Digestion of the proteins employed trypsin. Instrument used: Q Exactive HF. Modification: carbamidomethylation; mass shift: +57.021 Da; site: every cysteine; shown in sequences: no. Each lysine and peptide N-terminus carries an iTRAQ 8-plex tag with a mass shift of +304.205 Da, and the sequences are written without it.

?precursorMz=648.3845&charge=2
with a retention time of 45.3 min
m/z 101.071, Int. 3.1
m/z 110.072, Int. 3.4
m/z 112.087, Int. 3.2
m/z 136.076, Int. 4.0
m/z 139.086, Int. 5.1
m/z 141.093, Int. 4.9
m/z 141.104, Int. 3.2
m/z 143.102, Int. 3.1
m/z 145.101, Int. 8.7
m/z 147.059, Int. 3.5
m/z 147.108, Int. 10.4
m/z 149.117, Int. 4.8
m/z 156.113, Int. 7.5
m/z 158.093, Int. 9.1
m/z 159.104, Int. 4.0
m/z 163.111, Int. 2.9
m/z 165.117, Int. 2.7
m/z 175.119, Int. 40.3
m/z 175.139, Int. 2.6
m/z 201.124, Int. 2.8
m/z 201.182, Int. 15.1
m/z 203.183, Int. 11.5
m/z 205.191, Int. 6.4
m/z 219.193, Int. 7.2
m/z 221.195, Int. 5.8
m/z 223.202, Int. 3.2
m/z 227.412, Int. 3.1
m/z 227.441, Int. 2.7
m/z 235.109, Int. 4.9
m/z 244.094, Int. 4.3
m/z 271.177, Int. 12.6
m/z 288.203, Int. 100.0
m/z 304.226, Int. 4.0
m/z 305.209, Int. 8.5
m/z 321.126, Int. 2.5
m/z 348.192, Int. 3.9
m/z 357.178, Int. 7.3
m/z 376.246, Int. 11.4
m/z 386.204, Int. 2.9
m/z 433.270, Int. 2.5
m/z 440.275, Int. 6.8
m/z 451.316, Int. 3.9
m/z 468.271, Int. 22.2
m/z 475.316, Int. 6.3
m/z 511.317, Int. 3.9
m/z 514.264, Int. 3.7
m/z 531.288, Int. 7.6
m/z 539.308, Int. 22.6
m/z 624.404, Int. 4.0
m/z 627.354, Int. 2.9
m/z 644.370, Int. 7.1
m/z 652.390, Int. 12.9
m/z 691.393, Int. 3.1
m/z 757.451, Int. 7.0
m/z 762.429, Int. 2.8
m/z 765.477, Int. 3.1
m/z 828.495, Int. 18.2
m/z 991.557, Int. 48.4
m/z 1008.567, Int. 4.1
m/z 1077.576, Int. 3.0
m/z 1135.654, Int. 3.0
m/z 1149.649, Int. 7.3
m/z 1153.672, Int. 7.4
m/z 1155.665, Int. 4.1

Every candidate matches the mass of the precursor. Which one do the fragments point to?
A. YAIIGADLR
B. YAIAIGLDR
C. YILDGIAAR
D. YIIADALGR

It is A, YAIIGADLR.

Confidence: 99%
Peak annotations: 175.119 [y1], 288.203 [y2], 531.288 [y5], 644.370 [y6], 757.451 [y7], 828.495 [y8], 468.271 [b1], 539.308 [b2], 652.390 [b3], 765.477 [b4], 1008.567 [b7], 158.093 [y1-NH3], 271.177 [y2-NH3], 386.204 [y3-NH3], 514.264 [y5-NH3], 627.354 [y6-NH3], 440.275 [a1], 511.317 [a2], 624.404 [a3], 244.094 [GAD internal], 357.178 [IGAD internal], 112.087 [immonium R-NH3], 136.076 [immonium Y], 305.209 [intact tag]